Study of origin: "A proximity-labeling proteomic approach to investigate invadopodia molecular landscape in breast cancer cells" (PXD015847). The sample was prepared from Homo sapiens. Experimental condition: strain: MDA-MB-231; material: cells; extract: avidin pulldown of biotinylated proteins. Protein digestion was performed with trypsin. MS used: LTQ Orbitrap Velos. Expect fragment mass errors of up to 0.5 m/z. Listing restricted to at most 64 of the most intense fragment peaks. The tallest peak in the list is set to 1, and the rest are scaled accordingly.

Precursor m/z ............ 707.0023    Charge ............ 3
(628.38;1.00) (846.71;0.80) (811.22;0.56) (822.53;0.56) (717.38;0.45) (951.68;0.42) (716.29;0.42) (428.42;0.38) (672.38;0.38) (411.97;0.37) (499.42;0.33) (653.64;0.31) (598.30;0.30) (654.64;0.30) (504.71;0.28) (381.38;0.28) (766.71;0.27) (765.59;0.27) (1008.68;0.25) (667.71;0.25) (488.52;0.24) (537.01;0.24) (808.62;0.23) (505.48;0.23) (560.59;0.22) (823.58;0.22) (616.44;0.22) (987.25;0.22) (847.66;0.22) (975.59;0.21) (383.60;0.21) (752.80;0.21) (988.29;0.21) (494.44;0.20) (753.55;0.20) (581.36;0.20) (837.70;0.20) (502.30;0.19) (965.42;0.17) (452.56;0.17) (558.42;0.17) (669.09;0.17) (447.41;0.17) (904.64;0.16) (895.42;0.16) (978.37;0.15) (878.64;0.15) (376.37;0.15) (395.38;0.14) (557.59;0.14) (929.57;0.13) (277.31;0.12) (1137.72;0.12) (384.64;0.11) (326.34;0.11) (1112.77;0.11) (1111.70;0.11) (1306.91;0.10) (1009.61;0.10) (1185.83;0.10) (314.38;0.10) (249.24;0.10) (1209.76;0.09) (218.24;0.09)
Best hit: [Formyl]-ASGDKETPPAEGEGHEAPIAK [leaning]; AS[Formyl]GDKETPPAEGEGHEAPIAK [doubtful]
Protein: SH3 and PX domain-containing protein 2A (SH3PXD2A, Q5TCZ1)
Location: 355-375
Fragment matches (best match): 628.38 is y6, 846.71 is b17++, 811.22 is b16++, 822.53 is y8, 717.38 is b7, 951.68 is y9 or b19++, 428.42 is y4, 411.97 is y8++, 499.42 is y5, 653.64 is y13++, 598.30 is b6-H2O, 504.71 is y10++, 765.59 is y7, 1008.68 is y10, 823.58 is y8 isotope, 616.44 is b6, 987.25 is b20++, 752.80 is y15++, 837.70 is b17-H2O++, 502.30 is y15+++, 929.57 is y18-H2O++, 1137.72 is y11, 1111.70 is b11, 1009.61 is y10 isotope, 218.24 is y2